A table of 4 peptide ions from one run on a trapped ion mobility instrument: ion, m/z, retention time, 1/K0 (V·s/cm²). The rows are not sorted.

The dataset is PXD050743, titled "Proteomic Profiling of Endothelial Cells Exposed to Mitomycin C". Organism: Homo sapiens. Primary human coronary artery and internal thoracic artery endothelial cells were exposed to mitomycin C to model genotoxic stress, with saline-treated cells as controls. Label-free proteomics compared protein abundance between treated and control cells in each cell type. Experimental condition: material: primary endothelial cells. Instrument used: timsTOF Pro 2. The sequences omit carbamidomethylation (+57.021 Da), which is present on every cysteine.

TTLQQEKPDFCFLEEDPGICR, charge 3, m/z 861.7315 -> 1/K0 0.976, RT 45.2 min
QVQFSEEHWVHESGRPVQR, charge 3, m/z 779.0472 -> 1/K0 0.992, RT 19.2 min
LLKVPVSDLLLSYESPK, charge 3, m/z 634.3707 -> 1/K0 0.868, RT 54.4 min
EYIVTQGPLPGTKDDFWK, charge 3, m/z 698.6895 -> 1/K0 0.900, RT 43.9 min